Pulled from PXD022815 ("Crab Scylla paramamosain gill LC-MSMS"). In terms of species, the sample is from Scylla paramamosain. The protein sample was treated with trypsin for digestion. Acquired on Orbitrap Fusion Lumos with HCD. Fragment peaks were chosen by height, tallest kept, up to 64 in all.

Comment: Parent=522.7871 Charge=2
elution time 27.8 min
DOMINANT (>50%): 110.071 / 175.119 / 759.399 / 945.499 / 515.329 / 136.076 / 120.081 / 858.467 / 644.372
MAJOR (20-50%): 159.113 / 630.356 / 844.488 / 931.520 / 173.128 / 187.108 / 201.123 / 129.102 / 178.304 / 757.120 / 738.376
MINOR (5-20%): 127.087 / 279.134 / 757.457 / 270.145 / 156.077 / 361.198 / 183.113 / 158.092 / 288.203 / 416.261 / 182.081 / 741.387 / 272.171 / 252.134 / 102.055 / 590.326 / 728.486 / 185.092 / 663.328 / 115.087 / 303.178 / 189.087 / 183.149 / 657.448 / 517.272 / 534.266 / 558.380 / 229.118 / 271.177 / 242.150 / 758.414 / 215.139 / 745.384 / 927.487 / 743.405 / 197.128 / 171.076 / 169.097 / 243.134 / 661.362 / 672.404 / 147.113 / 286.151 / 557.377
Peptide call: VSLDDVQLR 0.99
Formula: C44H77N13O16 | Calculated monoisotopic mass: 1043.5611 Da | Cleavages seen: 8 of 8 | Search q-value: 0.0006 | Source protein: GDP/GTP exchange factor Sec2 N-terminal domain-containing protein (O3P69_008747, A0AAW0SLF9) | Residues: 113-121 | Order not fixed by the main ion series: none
Peak labels:
  158.09 y1-NH3
  159.11 a2
  169.10 b2-H2O
  175.12 y1
  187.11 b2
  271.18 y2-NH3
  288.20 y2
  416.26 y3
  515.33 y4
  630.36 y5
  745.38 y6
  858.47 y7
  927.49 y8-H2O
  945.50 y8